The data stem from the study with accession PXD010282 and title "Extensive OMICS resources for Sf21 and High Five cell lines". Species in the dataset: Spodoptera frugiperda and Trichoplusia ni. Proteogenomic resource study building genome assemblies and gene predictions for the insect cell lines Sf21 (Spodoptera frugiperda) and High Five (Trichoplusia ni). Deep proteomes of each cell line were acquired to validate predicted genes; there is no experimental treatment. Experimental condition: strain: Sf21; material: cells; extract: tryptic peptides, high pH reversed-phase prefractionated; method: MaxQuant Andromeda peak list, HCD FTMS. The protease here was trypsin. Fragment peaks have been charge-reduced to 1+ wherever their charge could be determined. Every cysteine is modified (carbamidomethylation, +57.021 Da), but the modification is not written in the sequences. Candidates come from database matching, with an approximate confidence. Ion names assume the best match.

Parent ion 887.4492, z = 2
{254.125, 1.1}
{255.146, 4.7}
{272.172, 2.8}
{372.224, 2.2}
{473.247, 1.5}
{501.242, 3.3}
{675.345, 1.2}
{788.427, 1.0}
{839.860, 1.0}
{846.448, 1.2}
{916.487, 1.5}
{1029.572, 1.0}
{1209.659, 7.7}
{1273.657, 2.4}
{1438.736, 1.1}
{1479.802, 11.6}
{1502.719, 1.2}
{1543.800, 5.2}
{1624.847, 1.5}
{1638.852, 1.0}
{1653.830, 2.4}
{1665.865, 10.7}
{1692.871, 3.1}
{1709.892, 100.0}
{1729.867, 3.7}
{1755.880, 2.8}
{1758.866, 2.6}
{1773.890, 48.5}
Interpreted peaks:
mz,ion
1773.890,p
1479.802,y13-64
1209.659,y11-64
1543.800,y13
255.146,y2-17
501.242,b4
272.172,y2
1273.657,y11
916.487,y8
473.247,y4
675.345,y6
1502.719,b13
1438.736,b13-64
1029.572,y9
788.427,y7
Best match: TENRPM[+15.9949]IQITTSNPR
ID confidence: highly likely
Formula: C72H124N24O26S | Calculated mass: 1772.8839 Da | Mass error: -0.0 ppm | Bond coverage: 8 of 14 | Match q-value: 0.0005 | Measured neutral mass: 1772.884 Da